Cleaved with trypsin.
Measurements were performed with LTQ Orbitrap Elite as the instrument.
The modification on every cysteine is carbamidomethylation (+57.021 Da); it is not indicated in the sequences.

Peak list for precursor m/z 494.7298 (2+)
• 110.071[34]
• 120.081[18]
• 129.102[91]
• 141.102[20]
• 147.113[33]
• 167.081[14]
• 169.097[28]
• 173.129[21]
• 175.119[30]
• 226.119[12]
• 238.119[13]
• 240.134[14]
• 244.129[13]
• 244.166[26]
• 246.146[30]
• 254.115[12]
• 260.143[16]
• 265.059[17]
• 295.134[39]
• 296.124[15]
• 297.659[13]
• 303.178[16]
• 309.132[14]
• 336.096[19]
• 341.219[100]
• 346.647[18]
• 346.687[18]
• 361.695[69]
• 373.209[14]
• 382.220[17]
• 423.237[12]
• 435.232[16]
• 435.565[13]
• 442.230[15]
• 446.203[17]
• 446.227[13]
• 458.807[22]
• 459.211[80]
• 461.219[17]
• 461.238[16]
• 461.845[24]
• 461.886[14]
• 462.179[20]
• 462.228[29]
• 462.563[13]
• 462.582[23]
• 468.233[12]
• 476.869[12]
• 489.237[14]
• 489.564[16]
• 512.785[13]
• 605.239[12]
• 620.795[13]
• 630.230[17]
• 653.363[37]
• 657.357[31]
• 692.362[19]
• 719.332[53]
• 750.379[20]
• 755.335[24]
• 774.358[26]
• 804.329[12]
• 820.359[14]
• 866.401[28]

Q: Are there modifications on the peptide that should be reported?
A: Yes, phosphorylation on S3.

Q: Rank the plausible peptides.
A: APS[+79.9663]PSQPPK 99%

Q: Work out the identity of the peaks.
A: 147.113 is y1; 244.166 is y2; 341.219 is y3; 653.363 is y6; 820.359 is y7; 459.211 is y8++; 169.097 is b2; 336.096 is b3; 129.102 is y1-H2O; 361.695 is y7-H3PO4++; 238.119 is b3-H3PO4; 630.230 is b6-H2O; 141.102 is a2

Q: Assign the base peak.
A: m/z 341.219 is y3: the last 3 residues (PPK), charge 1+.

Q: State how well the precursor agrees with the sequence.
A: Theoretical m/z = 494.7286, thus error = +2.4 ppm.

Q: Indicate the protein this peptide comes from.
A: Sister chromatid cohesion protein PDS5 homolog B (Pds5b, Q4VA53), residues 1379 to 1387.

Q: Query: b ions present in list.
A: b2 and b3.